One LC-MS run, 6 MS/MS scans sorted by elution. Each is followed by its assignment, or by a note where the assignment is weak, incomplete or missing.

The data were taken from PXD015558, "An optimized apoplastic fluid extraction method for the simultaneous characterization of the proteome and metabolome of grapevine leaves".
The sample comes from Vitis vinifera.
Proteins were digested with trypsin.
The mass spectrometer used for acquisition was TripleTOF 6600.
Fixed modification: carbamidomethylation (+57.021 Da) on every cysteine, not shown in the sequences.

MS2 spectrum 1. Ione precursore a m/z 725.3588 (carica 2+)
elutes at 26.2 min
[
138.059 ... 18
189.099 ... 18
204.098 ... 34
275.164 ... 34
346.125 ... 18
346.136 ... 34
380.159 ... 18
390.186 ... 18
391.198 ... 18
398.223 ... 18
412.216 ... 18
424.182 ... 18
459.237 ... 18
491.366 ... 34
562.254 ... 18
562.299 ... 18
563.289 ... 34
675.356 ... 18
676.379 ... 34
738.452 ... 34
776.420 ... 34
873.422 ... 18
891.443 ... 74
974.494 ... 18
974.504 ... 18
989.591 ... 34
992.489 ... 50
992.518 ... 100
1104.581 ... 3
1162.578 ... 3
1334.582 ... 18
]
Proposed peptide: SSNGLTNTLATDGAK
Probability correct: 0.90
PTMs: none | Calculated mass: 1448.7107 Da
Fragment assignments:
275.164,y3
346.136,b4
776.420,y8
390.186,y4
459.237,b5
562.299,y6
675.356,y7
873.422,y9-NH3
974.494,y10-NH3
1104.581,y11

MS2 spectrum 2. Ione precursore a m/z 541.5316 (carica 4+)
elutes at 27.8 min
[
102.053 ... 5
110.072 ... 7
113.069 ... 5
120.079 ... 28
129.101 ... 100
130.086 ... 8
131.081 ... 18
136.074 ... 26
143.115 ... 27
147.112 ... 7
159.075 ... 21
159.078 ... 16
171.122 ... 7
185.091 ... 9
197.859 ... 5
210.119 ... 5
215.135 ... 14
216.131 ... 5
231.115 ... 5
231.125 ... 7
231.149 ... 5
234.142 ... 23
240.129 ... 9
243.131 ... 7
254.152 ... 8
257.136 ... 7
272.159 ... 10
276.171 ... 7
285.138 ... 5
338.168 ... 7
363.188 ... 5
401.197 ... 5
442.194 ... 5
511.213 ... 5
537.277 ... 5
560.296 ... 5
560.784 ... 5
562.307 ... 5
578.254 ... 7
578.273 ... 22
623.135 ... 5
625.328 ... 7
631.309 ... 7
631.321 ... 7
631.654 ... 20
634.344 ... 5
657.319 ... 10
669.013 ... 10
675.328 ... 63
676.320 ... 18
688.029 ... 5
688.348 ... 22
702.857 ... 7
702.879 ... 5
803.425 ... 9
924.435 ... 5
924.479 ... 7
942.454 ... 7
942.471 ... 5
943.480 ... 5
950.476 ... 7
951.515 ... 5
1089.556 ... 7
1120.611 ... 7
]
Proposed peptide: TGLETEKHFGLFTPNQESK
Probability correct: 0.85
Competing matches: something unlisted (confidence 0.15)
PTMs: none | Calculated mass: 2162.0644 Da | Organism: Vitis vinifera
Fragment assignments:
129.101,y1-H2O
120.079,imm. F
234.142,y2
131.081,a2
159.078,b2
669.013,y17(3+)
272.159,b3
803.425,y7
130.086,y1-NH3
254.152,b3-H2O
110.072,imm. H
147.112,y1
625.328,y11-H2O(2+)
631.309,b6
631.321,y16(3+)
702.857,y12(2+)
950.476,y8
1120.611,y10
216.131,y2-H2O
363.188,y3
401.197,b4
537.277,p-NH3(4+)
560.784,y10(2+)
634.344,y11(2+)
688.029,y18(3+)

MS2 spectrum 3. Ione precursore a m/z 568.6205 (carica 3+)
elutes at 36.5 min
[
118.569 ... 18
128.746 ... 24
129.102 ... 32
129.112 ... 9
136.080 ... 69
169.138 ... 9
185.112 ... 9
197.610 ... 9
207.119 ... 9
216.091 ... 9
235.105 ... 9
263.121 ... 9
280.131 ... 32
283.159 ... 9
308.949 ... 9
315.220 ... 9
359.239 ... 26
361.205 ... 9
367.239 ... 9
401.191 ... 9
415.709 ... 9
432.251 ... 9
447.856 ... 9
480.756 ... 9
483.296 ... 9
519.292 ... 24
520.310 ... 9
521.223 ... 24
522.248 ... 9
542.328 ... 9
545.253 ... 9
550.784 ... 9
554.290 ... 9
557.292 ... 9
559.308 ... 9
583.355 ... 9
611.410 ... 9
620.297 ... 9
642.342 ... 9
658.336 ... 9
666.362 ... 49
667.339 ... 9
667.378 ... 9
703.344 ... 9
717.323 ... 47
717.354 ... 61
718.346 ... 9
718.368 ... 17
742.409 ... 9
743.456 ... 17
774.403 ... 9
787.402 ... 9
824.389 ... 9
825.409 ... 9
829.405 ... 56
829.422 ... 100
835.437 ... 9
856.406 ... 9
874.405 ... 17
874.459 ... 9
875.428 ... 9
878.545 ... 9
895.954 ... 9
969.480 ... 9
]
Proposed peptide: LKETADESLPVCWR
Probability correct: 0.95
PTMs: only the fixed ones | Calculated mass: 1702.8349 Da
Fragment assignments:
717.354,y5
521.223,y3
718.368,y5 13C
874.405,b8
129.112,imm. R
361.205,y2
415.709,y6(2+)
620.297,y4
658.336,b6
667.339,y11(2+)
718.346,y5 13C
787.402,b7
856.406,b8-H2O
969.480,b9-H2O

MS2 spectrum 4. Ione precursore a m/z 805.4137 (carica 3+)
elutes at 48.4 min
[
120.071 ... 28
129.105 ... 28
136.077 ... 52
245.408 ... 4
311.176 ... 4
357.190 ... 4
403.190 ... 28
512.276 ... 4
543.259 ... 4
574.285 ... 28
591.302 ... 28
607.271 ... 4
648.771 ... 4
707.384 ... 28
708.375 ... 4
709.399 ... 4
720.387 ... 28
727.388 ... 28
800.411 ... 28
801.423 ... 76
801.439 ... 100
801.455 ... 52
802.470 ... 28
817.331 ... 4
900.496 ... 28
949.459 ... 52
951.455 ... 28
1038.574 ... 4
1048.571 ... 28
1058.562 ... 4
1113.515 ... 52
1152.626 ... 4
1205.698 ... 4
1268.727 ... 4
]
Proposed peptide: KYSVEDLNYPSFAVPLQTASGK
Probability correct: 0.60
Competing matches: something unlisted (confidence 0.40)
Fragment assignments:
801.439,y8
136.077,imm. Y
949.459,b8
403.190,int PSFA
574.285,y6-NH3
591.302,y6
900.496,y9

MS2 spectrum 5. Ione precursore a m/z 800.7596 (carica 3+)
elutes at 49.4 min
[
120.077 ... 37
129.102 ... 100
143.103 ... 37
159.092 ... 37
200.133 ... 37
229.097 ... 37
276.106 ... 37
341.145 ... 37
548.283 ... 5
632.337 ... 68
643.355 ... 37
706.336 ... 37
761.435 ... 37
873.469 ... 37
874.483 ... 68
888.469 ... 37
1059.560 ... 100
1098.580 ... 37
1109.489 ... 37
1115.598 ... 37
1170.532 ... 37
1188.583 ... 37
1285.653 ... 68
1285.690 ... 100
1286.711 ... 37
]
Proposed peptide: AKSDFVKEPIPENALEGLWTR
Probability correct: 0.90
PTMs: none | Calculated mass: 2399.2485 Da
Fragment assignments:
1059.560,y9
632.337,y5
874.483,y7
1285.653,y11
159.092,imm. W
200.133,b2
341.145,int PEN
643.355,y11(2+)
888.469,b8-NH3
1098.580,b10-NH3
1115.598,b10
1188.583,y10

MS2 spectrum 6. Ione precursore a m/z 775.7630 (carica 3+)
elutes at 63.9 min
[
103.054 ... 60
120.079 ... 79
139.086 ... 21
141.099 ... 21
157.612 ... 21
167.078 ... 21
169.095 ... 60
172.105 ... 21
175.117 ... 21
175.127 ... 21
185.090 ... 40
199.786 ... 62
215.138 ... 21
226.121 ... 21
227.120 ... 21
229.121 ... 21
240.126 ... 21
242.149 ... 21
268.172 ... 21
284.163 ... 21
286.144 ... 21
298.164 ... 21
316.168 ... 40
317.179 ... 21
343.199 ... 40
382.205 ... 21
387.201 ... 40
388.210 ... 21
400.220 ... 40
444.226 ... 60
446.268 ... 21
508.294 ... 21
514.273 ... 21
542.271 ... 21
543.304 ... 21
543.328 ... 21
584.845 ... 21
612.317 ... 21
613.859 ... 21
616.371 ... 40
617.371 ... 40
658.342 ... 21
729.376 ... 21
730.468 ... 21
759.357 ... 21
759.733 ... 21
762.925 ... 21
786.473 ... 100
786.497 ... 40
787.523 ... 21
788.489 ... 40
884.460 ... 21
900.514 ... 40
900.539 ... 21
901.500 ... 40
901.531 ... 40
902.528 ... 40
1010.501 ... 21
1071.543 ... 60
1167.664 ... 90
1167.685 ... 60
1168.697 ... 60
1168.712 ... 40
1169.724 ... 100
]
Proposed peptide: no peptide assigned